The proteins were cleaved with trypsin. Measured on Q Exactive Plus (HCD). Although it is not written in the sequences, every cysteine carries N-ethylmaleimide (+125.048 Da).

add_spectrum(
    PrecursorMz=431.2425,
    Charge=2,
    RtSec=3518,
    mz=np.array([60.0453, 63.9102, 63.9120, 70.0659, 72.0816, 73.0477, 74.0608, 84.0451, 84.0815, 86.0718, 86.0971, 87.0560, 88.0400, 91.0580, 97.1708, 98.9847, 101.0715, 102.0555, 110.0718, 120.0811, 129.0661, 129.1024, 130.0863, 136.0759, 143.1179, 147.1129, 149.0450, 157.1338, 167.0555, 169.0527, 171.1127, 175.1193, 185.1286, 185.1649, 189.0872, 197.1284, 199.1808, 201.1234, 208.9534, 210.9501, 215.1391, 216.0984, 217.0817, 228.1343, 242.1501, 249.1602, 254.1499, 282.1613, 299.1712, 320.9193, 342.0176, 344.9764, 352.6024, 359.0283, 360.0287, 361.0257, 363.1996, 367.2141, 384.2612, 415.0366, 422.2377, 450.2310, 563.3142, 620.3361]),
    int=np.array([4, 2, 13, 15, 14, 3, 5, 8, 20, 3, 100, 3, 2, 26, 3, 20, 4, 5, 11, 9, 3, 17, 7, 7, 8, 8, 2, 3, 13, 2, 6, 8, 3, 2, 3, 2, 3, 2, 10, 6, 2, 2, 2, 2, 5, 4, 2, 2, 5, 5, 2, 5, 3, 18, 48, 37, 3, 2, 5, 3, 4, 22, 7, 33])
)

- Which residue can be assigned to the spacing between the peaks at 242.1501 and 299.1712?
  Observed 57.0211, residue mass 57.0215, matched to glycine (G).

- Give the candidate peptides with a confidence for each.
  AGLGLSSTR (0.99)

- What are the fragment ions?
  y1 (175.1193), y3 (363.1996), y4 (450.2310), y5 (563.3142), y5++ (282.1613), y6 (620.3361), y7++ (367.2141), b2 (129.0661), b3 (242.1501), b4 (299.1712), a2 (101.0715), prec-H2O++ (422.2377), internal-GLG (228.1343), imm(S) (60.0453), imm(T) (74.0608), imm(L/I) (86.0971)

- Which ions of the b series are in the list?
  b2, b3 and b4.